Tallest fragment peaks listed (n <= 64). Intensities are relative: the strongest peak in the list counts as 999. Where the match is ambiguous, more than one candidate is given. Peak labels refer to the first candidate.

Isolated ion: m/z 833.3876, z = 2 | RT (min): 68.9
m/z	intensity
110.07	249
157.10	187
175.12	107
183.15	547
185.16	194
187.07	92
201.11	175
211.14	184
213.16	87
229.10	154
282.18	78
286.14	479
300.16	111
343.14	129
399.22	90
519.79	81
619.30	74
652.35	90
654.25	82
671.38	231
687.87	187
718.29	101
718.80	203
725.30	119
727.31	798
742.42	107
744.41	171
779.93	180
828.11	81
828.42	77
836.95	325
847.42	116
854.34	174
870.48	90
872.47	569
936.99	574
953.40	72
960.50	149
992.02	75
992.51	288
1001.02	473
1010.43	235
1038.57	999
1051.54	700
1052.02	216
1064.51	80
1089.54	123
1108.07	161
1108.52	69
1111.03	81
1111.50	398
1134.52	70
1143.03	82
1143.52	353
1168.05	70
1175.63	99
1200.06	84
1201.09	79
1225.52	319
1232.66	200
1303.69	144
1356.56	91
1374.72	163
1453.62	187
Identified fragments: 185.16 a2, 213.16 b2, 286.14 int GVE, 300.16 int VEA, 343.14 int PMN, 654.25 y6, 718.80 y14-NH3²⁺, 725.30 y7, 727.31 y14²⁺, 854.34 y8, 953.40 y9, 1010.43 y10, 1225.52 y12, 1356.56 y13, 1453.62 y14
Top hit: VLPMNTGVEAGETAC(+45.99)K (confidence 99%)
Modified residues: methylthio (MMTS) blocking on C15; Elemental formula: C68H116N18O24S3; Monoisotopic mass: 1664.7572 Da; Share of listed intensity explained: 25%; Cleavages seen: 8 of 15; Precursor neutral mass: 1664.761 Da

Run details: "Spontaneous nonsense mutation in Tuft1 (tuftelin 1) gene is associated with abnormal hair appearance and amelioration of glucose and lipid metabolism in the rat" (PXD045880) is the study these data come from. Sample source (organism): Rattus norvegicus. Sample details: strain: BXH6 recombinant inbred; material: liver; genotype: wild type. Proteins were proteolysed with trypsin. Instrument = Orbitrap Exploris 480; fragmentation = HCD.